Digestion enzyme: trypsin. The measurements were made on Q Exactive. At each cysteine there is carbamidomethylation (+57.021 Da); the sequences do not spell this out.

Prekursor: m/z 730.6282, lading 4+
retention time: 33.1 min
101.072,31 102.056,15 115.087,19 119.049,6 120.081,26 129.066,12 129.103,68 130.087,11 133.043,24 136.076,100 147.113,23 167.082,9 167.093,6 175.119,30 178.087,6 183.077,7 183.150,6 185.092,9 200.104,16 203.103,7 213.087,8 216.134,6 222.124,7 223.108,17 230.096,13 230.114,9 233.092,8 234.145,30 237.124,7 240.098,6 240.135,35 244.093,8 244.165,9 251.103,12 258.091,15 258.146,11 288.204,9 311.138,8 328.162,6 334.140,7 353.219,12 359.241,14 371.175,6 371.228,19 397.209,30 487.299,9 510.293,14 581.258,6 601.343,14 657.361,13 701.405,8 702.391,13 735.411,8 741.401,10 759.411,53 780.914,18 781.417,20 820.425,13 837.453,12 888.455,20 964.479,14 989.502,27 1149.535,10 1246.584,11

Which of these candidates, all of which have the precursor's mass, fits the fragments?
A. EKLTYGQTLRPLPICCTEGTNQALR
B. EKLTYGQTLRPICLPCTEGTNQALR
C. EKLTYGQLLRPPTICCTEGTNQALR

EKLTYGQTLRPICLPCTEGTNQALR, choice B.

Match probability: 99%
Marked peaks:
136.076 → imm Y
759.411 → y7
240.135 → b2-H2O
101.072 → imm Q
175.119 → y1
989.502 → y9
133.043 → imm C(cam)
888.455 → y8
781.417 → b13++ iso1
371.228 → b3
780.914 → b13++
200.104 → internal QA
102.056 → a1
258.091 → internal PC
359.241 → y3
601.343 → y5
820.425 → b7
230.096 → internal PC-CO
702.391 → y6
837.453 → b14++
353.219 → b3-H2O
1246.584 → y11
258.146 → b2
741.401 → y7-H2O
1149.535 → y10
487.299 → y4
288.204 → y2
230.114 → internal QT
371.175 → internal PIC
Likely also present: YSTTQAQQDSDGSYFLYSK/3 at m/z 730.33, with y1 147.113, y2 234.145, b2 251.103, y3 397.209, y4 510.293, b5 581.258, y5 657.361, y8 964.479